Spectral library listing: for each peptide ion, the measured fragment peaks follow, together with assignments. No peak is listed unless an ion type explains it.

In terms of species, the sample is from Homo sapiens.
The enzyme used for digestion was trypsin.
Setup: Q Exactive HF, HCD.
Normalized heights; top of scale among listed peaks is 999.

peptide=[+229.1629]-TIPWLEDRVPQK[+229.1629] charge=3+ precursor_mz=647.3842
mz[230.17] = 999 [cleaved tag]
mz[256.14] = 86 [internal-PW-CO]
mz[284.14] = 204 [internal-PW]
mz[301.20] = 113 [y3^2]
mz[303.22] = 191 [a1]
mz[331.22] = 817 [b1]
mz[376.28] = 368 [y1]
mz[397.22] = 87 [internal-IPW]
mz[416.31] = 209 [a2]
mz[426.29] = 104 [b2-H2O]
mz[428.78] = 281 [y5^2]
mz[444.30] = 666 [b2]
mz[486.30] = 179 [y6^2]
mz[504.33] = 114 [y2]
mz[601.39] = 720 [y3]
mz[620.85] = 155 [b8^2]
mz[699.44] = 133 [a4]
mz[700.46] = 120 [y4]
mz[727.43] = 212 [b4]
mz[748.92] = 361 [y10^2]
mz[840.52] = 100 [b5]
mz[1496.84] = 110 [y10]
How sure: 0.99

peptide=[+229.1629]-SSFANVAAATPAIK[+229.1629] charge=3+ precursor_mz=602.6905
mz[115.09] = 27 [internal-AA-CO]
mz[120.08] = 65 [imm(F)]
mz[141.10] = 75 [internal-PA-CO]
mz[143.08] = 36 [internal-AA]
mz[169.10] = 111 [internal-PA]
mz[171.11] = 26 [internal-VA]
mz[173.09] = 35 [internal-AT]
mz[186.09] = 39 [internal-AN]
mz[230.17] = 249 [cleaved tag]
mz[317.20] = 28 [b1]
mz[329.23] = 31 [y4^2]
mz[376.28] = 300 [y1]
mz[404.23] = 72 [b2]
mz[489.36] = 234 [y2]
mz[523.31] = 43 [a3]
mz[551.30] = 204 [b3]
mz[560.40] = 168 [y3]
mz[622.34] = 235 [b4]
mz[657.45] = 419 [y4]
mz[708.39] = 68 [a5]
mz[736.38] = 999 [b5]
mz[758.50] = 35 [y5]
mz[807.46] = 41 [a6]
mz[835.45] = 136 [b6]
mz[906.49] = 85 [b7]
mz[977.53] = 48 [b8]
How sure: 0.99

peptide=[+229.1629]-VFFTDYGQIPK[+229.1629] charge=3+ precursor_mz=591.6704
mz[120.08] = 297 [imm(F)]
mz[136.08] = 648 [imm(Y)]
mz[186.09] = 49 [internal-GQ]
mz[230.17] = 585 [cleaved tag]
mz[237.17] = 116 [y2^2]
mz[301.24] = 120 [a1]
mz[329.24] = 235 [b1]
mz[376.28] = 507 [y1]
mz[473.33] = 999 [y2]
mz[476.31] = 277 [b2]
mz[586.41] = 37 [y3]
mz[595.38] = 44 [a3]
mz[623.38] = 183 [b3]
mz[706.41] = 44 [b4-H2O]
mz[724.42] = 67 [b4]
mz[839.45] = 690 [b5]
mz[1002.51] = 50 [b6]
mz[1059.54] = 55 [b7]
How sure: 0.99